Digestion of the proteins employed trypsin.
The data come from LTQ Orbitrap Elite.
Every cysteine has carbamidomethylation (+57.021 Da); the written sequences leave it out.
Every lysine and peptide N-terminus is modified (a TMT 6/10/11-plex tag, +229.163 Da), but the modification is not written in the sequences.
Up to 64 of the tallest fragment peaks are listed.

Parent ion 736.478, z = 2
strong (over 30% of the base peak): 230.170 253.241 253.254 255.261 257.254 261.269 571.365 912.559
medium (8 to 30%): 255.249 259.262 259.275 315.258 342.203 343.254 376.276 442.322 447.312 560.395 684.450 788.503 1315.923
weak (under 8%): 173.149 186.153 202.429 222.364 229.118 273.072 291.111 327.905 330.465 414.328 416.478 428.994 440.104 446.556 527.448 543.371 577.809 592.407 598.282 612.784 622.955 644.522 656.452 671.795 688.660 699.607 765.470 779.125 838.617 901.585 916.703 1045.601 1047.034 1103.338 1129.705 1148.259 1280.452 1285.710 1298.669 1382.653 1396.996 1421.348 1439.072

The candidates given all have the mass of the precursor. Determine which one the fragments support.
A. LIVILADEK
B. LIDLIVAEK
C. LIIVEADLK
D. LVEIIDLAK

Choice D (LVEIIDLAK). Totals of matched b and y ions: 3 for A, 7 for B, 3 for C and 11 for D.

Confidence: 99%
Ion assignments: 230.17 -> whole tag, 315.26 -> a1, 342.20 -> internal VEI, 343.25 -> b1, 376.28 -> y1, 414.33 -> a2, 442.32 -> b2, 447.31 -> y2, 543.37 -> a3, 560.40 -> y3, 571.37 -> b3, 656.45 -> a4, 684.45 -> b4, 788.50 -> y5, 901.59 -> y6, 912.56 -> b6, 1129.71 -> y8